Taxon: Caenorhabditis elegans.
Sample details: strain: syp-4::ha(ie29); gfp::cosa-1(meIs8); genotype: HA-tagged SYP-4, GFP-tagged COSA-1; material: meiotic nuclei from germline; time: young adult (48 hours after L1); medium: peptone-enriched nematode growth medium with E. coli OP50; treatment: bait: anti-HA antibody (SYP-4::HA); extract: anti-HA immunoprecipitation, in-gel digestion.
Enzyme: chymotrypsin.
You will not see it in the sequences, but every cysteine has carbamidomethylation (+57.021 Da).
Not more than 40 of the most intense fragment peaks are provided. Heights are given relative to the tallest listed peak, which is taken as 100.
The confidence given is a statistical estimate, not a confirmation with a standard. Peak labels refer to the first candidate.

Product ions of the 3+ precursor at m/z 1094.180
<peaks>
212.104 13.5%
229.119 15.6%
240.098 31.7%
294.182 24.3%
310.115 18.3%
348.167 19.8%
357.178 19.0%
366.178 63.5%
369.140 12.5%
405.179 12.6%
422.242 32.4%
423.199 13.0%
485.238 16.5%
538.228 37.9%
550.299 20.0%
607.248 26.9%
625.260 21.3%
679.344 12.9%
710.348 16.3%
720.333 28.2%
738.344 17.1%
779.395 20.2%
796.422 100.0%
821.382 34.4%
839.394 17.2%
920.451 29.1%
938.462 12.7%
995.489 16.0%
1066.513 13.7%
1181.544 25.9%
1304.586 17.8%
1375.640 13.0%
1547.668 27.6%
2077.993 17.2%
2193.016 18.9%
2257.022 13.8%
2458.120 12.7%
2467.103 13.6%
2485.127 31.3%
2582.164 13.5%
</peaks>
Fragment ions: 212.104 b4++, 229.119 b2+, 294.182 internal PPV, 310.115 internal HGD, 348.167 b3-H2O+, 357.178 y3-H2O+, 366.178 b3+, 422.242 internal PPVQ, 423.199 b4+, 485.238 y4-H2O+, 538.228 b5+, 550.299 internal PPVQQ, 607.248 b6-H2O+, 625.260 b6+, 679.344 internal PPVQQE, 710.348 a7+, 720.333 b7-H2O+, 738.344 b7+, 779.395 y7-NH3+, 796.422 y7+, 821.382 b8-H2O+, 839.394 b8+, 920.451 b9-H2O+, 938.462 b9+, 995.489 b10+, 1066.513 b11+, 1181.544 b12+, 2077.993 b20+, 2193.016 b21+, 2467.103 b23-H2O+, 2485.127 b23+, 2582.164 b24+
Putative peptide: DLHGDSITVGADGEKVDRPDDYEPPVQQEV [firm]
PTMs: none
Chemical formula: C139H214N38O54
Explained intensity: 85%
Cleavages seen: 15 of 29
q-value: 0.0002
Source protein: Small ribosomal subunit protein eS1 (rps-3A, P48154)
Position in protein: 228-257
Neutral mass: 3279.518 Da
Termini: one end was not made by the enzyme